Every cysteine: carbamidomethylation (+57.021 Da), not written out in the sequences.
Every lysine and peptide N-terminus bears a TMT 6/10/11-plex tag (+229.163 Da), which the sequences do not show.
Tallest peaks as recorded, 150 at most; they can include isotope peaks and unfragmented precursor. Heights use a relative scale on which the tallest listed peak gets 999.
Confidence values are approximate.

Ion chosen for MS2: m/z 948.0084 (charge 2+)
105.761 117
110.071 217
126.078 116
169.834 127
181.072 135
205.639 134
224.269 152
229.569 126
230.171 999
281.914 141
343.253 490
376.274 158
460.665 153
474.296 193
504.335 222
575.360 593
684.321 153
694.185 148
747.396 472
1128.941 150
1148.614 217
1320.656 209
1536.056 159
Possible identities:
1. LMTGDTYTAHAGAK (0.90)
Modifications: only the fixed ones
Chemical formula: C77[13C]8H137N19[15N]2O25S
Backbone bonds with an ion: 6 of 13
Precursor neutral mass: 1894.002 Da
Ions assigned:
ion	m/z
H immonium	110.071
intact tag	230.171
b1	343.253
y1	376.274
b2	474.296
y3	504.335
b5	747.396
y9	1148.614
b10	1320.656

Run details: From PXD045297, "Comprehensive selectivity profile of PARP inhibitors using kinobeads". Sampled organism(s): Homo sapiens. Experimental condition: material: lysate mix of HEK293, K-562, HepG2 cells and placenta; method: kinobeads pull-down, TMT labelled. Digestion protease: trypsin.